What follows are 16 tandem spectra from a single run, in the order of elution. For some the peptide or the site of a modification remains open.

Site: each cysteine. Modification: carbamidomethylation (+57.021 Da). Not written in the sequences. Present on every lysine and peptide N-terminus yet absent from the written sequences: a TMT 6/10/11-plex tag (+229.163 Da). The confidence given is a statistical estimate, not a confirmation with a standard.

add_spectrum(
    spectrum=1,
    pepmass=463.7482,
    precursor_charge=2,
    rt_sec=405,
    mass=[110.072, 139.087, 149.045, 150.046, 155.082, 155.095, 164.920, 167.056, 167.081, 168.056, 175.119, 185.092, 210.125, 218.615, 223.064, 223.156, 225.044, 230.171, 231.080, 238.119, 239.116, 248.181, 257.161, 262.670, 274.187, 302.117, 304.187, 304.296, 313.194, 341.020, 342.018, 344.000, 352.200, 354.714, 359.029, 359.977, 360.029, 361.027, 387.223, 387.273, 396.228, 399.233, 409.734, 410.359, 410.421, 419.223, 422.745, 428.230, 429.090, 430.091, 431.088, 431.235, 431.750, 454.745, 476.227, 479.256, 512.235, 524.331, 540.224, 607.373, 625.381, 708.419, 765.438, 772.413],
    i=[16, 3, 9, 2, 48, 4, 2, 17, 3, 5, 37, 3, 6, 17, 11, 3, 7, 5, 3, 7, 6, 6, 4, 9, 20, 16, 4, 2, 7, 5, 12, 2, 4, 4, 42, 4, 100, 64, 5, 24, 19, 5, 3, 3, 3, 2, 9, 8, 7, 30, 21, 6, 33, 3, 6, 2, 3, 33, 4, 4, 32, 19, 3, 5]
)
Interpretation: none found

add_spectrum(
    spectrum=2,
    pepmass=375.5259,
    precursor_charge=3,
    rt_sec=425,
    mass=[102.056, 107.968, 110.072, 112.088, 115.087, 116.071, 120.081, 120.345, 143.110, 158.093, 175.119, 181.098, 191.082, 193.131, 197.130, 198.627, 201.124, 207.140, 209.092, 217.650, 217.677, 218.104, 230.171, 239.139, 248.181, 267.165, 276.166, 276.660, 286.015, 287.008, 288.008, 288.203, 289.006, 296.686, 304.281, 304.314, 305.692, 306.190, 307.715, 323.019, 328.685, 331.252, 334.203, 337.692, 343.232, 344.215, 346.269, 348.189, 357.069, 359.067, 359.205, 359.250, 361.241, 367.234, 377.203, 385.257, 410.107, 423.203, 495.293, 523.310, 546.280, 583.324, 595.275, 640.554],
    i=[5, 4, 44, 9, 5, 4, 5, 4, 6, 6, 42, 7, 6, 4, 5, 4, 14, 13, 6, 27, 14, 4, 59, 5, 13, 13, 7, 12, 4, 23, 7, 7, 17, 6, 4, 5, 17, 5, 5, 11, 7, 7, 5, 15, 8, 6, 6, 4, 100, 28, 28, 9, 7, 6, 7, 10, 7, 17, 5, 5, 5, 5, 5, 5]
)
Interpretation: unidentified

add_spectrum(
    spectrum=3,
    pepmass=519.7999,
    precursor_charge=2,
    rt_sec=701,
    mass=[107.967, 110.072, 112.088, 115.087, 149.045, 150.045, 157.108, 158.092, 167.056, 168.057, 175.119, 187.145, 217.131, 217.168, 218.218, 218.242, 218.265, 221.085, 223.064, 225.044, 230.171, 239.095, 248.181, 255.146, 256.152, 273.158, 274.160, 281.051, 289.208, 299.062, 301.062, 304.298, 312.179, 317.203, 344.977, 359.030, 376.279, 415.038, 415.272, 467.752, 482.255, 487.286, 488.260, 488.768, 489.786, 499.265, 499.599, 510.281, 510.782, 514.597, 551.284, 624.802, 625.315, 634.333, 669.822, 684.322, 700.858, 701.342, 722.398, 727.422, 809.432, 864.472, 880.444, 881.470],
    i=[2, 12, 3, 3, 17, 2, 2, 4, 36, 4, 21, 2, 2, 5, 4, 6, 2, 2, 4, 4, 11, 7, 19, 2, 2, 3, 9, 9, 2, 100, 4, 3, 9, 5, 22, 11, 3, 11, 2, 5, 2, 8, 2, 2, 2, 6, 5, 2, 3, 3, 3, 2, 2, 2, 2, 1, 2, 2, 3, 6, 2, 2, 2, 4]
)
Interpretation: unknown

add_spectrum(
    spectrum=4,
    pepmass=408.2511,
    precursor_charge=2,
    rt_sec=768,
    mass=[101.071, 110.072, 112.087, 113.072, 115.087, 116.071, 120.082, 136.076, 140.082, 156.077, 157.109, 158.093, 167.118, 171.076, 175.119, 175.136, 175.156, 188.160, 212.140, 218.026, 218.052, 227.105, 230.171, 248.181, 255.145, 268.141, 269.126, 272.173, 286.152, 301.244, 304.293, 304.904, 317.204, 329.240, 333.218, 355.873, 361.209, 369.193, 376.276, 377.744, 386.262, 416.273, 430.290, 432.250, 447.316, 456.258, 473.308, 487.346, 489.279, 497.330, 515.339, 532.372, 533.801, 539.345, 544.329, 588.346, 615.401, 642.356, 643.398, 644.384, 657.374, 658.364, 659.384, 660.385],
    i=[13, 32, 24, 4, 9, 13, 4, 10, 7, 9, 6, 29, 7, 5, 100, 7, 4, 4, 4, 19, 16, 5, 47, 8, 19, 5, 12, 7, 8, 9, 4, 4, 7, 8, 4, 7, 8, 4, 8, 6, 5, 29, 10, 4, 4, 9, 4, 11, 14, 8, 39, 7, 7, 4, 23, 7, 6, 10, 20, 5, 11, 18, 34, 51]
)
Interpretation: not identified

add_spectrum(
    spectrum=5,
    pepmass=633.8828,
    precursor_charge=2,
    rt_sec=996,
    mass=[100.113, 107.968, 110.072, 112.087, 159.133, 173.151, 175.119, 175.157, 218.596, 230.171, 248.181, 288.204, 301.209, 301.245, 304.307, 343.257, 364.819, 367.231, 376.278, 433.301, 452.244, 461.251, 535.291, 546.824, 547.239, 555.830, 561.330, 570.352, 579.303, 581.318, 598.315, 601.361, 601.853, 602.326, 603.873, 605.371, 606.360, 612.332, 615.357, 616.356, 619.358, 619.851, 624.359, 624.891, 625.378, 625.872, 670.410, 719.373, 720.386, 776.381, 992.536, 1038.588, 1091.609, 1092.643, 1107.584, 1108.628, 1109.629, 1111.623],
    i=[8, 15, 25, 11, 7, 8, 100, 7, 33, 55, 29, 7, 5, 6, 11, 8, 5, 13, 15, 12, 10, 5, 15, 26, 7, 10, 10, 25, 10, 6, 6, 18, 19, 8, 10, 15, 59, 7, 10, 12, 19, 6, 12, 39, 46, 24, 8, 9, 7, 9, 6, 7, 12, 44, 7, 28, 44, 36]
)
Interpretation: unassigned

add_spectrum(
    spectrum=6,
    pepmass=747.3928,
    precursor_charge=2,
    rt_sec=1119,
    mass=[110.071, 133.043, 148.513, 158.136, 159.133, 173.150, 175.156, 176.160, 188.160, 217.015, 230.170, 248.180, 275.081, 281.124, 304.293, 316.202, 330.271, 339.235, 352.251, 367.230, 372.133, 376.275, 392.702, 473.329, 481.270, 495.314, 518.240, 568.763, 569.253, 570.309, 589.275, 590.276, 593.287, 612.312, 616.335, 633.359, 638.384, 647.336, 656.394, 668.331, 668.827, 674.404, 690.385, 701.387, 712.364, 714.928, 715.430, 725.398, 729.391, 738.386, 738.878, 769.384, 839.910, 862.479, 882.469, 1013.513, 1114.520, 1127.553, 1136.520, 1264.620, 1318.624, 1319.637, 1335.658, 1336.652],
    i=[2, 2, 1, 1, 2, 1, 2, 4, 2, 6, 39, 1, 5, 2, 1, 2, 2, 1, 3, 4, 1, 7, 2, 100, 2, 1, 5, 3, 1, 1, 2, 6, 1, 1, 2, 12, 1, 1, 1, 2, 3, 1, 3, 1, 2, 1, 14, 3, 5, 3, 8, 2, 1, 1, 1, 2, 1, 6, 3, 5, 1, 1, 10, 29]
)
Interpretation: no peptide assigned

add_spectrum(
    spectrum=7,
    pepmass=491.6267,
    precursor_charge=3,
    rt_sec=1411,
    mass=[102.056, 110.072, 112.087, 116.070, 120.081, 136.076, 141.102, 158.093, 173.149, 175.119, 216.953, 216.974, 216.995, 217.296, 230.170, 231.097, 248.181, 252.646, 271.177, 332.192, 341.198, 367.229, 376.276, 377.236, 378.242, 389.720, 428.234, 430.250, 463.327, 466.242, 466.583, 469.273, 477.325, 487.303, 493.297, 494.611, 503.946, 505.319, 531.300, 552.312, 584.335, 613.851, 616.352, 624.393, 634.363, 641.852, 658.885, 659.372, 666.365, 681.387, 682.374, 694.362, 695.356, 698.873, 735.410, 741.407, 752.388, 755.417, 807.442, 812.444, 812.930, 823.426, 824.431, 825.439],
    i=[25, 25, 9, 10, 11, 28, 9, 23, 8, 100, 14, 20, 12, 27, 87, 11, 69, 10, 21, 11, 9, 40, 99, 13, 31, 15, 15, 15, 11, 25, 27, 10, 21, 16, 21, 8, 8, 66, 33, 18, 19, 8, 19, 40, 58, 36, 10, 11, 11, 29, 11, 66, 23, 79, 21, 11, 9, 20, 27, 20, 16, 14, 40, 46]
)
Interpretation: HVTNPAFTK
Confidence: 80%
Lower-ranked matches: something else, probability 20%
Labelled peaks: y1+ 376.276, cleaved tag 230.170, b1+ 367.229, y3+ 624.393, b4+ 681.387, Imm-H 110.072, y2+ 477.325, b5++ 389.720, Imm-F 120.081, b4-H2O++ 332.192, b4++ 341.198

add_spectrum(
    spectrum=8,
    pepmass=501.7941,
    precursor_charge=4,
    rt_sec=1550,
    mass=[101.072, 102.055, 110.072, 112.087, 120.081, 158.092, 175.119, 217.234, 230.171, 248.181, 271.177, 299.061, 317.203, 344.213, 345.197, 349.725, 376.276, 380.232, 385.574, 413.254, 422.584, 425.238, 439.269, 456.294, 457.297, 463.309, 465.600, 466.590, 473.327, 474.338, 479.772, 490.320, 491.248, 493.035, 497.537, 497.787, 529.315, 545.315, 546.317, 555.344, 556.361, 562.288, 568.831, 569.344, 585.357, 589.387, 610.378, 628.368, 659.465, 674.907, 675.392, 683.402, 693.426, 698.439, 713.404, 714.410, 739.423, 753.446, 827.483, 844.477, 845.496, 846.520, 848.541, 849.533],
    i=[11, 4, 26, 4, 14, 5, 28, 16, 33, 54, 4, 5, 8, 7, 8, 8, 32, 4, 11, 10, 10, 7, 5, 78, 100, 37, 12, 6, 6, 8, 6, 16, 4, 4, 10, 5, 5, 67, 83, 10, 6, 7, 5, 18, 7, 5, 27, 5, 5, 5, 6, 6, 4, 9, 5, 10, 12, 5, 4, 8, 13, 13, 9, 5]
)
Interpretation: no peptide assigned

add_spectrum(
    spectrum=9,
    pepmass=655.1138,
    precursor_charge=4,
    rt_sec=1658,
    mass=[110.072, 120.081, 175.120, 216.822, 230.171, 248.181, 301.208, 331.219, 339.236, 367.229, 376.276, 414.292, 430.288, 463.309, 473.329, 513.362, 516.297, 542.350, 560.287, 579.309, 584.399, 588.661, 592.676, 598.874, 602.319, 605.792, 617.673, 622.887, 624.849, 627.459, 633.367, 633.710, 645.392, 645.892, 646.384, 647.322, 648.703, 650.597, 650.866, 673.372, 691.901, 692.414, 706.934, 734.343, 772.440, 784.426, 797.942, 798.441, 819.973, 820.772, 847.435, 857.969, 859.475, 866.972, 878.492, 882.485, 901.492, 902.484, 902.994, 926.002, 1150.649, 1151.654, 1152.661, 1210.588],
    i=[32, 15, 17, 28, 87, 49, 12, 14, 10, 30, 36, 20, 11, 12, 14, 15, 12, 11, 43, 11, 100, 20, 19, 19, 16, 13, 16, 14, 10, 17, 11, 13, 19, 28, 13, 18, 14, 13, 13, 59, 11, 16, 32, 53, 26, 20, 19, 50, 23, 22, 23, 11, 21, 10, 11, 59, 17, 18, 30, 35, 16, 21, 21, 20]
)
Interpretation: KTEDEDKSQSFMQK
Confidence: 30%
Lower-ranked matches: something else, probability 70%
Labelled peaks: cleaved tag 230.171, y1+ 376.276, Imm-F 120.081, precursor-NH3++++ 650.866

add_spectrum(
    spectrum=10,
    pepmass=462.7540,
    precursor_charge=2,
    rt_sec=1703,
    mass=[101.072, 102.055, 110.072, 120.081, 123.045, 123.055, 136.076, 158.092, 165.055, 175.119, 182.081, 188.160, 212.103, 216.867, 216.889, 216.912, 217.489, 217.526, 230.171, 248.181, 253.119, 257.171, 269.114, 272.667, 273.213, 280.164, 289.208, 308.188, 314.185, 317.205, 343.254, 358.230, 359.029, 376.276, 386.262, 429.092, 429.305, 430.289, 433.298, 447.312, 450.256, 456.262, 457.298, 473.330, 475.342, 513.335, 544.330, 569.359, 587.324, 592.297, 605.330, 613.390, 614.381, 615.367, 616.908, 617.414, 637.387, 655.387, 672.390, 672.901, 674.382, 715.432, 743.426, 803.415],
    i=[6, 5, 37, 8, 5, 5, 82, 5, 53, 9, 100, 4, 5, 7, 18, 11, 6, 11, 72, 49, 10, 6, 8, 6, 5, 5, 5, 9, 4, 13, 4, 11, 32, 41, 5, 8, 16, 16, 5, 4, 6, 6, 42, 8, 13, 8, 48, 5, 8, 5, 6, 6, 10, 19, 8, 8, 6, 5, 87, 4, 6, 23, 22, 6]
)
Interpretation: no peptide assigned

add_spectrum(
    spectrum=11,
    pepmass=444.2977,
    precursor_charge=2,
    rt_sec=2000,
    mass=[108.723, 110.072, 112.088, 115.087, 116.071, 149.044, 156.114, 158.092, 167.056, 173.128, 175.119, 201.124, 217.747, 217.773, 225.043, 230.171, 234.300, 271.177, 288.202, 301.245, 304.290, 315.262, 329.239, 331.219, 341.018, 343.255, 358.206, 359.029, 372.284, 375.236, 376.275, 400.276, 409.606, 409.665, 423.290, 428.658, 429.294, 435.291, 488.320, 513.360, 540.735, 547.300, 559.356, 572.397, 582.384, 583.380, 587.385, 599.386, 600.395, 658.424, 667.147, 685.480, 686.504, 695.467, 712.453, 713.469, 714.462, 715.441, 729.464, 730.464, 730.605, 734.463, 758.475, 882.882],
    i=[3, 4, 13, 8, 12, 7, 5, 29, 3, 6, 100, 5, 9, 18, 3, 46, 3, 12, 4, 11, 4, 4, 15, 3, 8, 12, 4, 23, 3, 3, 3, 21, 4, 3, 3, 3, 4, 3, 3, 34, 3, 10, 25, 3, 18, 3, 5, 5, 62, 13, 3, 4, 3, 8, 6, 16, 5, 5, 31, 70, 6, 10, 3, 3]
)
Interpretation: none found

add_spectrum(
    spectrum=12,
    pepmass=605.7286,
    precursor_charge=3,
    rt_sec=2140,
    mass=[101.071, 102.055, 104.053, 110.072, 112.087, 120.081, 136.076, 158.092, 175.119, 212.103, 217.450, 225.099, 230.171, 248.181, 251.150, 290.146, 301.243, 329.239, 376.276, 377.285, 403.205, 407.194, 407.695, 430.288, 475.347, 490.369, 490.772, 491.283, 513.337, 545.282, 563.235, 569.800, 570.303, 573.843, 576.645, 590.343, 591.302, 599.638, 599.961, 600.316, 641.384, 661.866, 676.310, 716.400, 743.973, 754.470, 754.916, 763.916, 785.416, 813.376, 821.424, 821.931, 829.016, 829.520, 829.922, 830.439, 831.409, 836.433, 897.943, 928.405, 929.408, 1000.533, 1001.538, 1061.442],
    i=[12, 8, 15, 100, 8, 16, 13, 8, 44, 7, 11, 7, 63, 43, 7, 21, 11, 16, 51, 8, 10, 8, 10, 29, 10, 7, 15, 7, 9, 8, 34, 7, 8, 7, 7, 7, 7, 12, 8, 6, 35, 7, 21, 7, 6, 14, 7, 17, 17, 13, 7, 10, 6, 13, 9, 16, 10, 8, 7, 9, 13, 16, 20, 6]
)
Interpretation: unidentified
Part of the spectrum fits: VTPNLMDHLCGNGR (3+), giving y1+ 175.119, y4+ 403.205, b2+ 430.288, y5+ 563.235, b4+ 641.384, b5+ 754.470, y7+ 813.376, y8+ 928.405, b7+ 1000.533

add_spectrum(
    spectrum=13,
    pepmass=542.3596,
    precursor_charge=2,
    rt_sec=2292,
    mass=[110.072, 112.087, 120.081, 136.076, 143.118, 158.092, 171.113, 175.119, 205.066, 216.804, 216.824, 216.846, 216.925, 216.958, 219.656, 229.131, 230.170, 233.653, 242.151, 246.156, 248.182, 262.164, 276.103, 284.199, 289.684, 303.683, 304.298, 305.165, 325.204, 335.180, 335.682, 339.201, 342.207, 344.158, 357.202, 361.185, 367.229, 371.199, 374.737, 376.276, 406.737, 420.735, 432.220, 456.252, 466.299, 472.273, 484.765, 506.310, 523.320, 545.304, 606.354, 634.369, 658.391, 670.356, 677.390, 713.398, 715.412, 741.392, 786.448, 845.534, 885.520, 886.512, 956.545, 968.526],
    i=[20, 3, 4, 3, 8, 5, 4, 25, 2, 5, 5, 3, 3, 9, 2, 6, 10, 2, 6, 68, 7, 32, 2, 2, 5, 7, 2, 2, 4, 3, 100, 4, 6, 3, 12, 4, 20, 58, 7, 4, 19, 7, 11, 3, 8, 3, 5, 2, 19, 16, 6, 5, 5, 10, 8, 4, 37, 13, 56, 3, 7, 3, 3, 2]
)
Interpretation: no reliable match
Part of the spectrum fits: HVGM(+15.99)AVAGLLADAR (3+), giving y1+ 175.119, y2+ 246.156, y3+ 361.185, y4+ 432.220, b2+ 466.299, b3+ 523.320, y5+ 545.304, y6+ 658.391, b4+ 670.356, y7+ 715.412, b5+ 741.392, y8+ 786.448, y9+ 885.520

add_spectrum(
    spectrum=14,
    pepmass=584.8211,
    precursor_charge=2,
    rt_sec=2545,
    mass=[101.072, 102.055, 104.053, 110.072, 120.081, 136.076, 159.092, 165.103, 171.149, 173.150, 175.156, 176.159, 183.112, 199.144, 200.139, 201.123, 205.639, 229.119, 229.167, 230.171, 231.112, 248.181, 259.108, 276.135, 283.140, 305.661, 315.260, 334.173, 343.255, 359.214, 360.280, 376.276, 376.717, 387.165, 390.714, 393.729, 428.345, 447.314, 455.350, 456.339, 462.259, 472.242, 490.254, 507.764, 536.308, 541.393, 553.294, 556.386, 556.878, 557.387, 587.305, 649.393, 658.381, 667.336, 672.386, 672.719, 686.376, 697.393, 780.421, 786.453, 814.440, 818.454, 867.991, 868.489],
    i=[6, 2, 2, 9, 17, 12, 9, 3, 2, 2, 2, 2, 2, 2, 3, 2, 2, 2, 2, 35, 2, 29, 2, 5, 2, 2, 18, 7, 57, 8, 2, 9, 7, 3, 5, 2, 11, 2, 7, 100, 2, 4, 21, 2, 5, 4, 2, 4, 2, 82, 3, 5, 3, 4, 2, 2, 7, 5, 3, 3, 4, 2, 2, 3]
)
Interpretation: not identified

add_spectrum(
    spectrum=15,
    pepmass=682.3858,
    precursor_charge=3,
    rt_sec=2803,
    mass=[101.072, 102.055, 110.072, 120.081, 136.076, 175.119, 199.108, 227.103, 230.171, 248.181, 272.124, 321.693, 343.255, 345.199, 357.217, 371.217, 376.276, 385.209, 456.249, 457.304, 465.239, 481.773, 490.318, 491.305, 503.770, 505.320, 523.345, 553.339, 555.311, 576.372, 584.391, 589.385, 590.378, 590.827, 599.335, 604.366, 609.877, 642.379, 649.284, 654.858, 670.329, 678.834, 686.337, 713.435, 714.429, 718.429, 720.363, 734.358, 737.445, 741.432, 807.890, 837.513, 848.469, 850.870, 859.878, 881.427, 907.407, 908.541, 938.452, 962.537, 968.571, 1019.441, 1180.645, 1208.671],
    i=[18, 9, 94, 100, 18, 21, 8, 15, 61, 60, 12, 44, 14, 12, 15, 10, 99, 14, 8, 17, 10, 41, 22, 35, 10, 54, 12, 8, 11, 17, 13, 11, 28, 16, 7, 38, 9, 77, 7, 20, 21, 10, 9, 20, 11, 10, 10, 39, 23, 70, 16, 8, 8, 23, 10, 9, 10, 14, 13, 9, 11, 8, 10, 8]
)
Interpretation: none found

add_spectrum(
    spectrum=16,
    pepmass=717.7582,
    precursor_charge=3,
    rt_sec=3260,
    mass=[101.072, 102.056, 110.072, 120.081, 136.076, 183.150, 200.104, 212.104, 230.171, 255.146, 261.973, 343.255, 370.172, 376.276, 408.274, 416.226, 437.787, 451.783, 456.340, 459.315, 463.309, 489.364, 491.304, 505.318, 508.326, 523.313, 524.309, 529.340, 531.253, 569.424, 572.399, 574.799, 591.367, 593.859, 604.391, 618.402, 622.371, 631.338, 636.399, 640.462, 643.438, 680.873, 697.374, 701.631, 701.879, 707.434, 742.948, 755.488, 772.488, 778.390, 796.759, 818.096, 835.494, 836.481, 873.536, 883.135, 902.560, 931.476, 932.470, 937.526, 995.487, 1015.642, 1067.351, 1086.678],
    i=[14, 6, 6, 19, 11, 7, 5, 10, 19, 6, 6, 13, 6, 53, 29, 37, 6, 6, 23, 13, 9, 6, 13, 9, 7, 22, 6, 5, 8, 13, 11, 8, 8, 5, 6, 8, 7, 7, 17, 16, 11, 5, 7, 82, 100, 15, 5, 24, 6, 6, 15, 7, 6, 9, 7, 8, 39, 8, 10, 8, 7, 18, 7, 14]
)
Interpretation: no confident match

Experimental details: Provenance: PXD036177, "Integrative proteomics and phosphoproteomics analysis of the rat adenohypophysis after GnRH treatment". The sample material stems from Rattus norvegicus. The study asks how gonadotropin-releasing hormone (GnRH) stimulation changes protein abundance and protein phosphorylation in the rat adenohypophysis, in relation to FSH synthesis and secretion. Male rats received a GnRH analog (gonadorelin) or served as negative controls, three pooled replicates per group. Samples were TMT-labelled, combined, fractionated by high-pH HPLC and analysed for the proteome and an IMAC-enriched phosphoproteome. Sample details: material: adenohypophysis; multiplexed conditions: negative control and GnRH (gonadorelin) treated. Enzymatic digestion was performed using trypsin. Peptides were fragmented with HCD and the spectra were recorded on Q Exactive HF.